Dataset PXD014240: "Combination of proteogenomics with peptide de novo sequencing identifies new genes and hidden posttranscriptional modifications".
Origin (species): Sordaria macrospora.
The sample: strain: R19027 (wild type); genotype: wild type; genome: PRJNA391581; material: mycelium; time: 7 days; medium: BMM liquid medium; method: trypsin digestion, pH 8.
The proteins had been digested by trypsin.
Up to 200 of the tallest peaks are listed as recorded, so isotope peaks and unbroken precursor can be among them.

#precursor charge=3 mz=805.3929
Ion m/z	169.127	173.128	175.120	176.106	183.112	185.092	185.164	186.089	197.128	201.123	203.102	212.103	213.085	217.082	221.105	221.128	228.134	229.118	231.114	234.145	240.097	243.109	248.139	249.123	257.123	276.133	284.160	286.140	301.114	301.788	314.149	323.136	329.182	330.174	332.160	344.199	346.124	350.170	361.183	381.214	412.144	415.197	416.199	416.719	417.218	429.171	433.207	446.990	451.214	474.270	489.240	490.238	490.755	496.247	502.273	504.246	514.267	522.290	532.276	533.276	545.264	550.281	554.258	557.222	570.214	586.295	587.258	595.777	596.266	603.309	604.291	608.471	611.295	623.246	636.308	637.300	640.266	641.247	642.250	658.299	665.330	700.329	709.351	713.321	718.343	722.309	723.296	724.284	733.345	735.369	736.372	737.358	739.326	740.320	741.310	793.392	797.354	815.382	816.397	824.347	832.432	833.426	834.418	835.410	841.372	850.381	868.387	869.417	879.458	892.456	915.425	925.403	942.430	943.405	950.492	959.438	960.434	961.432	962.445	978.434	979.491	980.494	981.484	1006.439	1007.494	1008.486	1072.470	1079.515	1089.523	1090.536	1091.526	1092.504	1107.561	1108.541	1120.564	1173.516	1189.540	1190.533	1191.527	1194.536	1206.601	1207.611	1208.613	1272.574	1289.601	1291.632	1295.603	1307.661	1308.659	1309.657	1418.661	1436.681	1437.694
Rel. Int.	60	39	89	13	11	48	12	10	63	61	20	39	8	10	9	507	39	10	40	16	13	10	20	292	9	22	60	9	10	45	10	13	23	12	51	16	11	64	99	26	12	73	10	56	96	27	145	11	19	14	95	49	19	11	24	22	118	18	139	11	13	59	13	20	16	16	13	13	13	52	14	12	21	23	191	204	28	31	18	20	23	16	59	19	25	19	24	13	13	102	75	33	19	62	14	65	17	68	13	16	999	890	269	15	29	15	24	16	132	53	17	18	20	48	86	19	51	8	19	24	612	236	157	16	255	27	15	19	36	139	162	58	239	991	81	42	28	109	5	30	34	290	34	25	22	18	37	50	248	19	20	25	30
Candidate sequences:
#1 TFTTVADNQQTVQ(deam)FPVFQGER | fairly high
Mods: deamidation on Q13; Chemical formula: C107H160N28O36; Calculated mass: 2413.1550 Da; Precursor error: +0.8 ppm; Bond coverage: 16 of 20; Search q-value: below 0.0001; Protein: non-chaperonin molecular chaperone ATPase (SMACR_04972, A0A8S8ZGD3); Position in protein: 517-537
Interpreted peaks:
173.128	internal TV-CO
175.120	y1
183.112	internal TV-H2O
185.092	internal TT-H2O
197.128	internal PV
201.123	internal TV
203.102	internal TT
221.128	a2
229.118	internal VQ(deam)
231.114	b2-H2O
243.109	internal NQ
248.139	internal FQ-CO
249.123	b2
257.123	internal QQ
276.133	internal FQ
286.140	internal VAD
301.114	internal ADN
329.182	internal QTV
332.160	b3-H2O
344.199	internal FPV
350.170	b3
361.183	y3
416.719	y7(2+)
429.171	internal ADNQ
433.207	b4-H2O
451.214	b4
489.240	y4
522.290	a5
532.276	b5-H2O
533.276	b5-H2O+i
550.281	b5
603.309	b6-H2O
636.308	y5
718.343	b7-H2O
735.369	y6
736.372	y6+i
832.432	y7
850.381	b8
960.434	b9-H2O
961.432	b9-H2O+i
978.434	b9
979.491	y8
980.494	y8+i
1090.536	y9-H2O
1091.526	y9-NH3
1108.541	y9
1189.540	b11-H2O
1190.533	b11-NH3
1191.527	b11-NH3+i
1207.611	y10
1208.613	y10+i
1289.601	b12-NH3
1291.632	y11-NH3
1308.659	y11
1309.657	y11+i
1418.661	b13-NH3